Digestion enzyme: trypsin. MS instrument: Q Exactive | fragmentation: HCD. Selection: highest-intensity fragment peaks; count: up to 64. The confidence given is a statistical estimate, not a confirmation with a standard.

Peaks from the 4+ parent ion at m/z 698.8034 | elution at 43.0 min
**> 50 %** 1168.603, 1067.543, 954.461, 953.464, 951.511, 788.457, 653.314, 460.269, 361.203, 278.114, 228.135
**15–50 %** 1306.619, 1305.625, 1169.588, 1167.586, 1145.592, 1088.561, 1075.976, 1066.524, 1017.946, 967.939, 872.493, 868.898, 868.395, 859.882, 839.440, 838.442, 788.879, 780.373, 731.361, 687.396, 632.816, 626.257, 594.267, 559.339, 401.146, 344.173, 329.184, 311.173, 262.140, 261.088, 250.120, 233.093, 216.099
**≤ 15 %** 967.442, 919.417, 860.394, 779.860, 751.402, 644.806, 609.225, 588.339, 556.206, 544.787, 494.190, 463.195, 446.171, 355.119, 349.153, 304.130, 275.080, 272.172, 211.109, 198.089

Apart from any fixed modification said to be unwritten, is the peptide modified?
Yes. To be listed: carbamidomethylation on C10 and carbamidomethylation on C14.

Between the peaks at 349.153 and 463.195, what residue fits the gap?
Gap 114.042: asparagine (N), residue mass 114.043.

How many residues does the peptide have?
Residue count: 23.

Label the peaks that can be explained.
  361.203 y(2) +WR
  460.269 y(3) +V
  559.339 y(4) +V
  687.396 y(5) +Q
  951.511 y(7) +YT
  1088.561 y(8) +H
  544.787 y(8)²⁺
  1145.592 y(9) +G
  1305.625 y(10) +C(cam)
  653.314 y(10)²⁺
  731.361 y(12)²⁺ +GV
  868.395 y(14)²⁺ +C(cam)N
  349.153 b(3) +ANY
  463.195 b(4) +N
  626.257 b(5) +Y
  344.173 y(2)-NH3
  644.806 y(10)-NH3²⁺
  779.860 y(13)-NH3²⁺
  859.882 y(14)-NH3²⁺
  967.442 y(16)-NH3²⁺
  1017.946 y(17)-NH3²⁺
  446.171 b(4)-NH3
  355.119 internal-C(cam)GH
  494.190 internal-NYDT
  556.206 internal-YNYD
  868.898 y(14)²⁺ M+1
  967.939 y(16)-NH3²⁺ M+1
  1306.619 y(10) M+1

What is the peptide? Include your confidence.
ANYNYDTNTC(cam)NGVC(cam)GHYTQVVWR
Confidence in the match: high
Apparently also in the isolation window: LNTLDSYNIVDK/2 at m/z 697.86, with b(2) 228.135, y(2) 262.140, b(3) 329.184, y(5) 588.339, y(6) 751.402, y(8) 953.464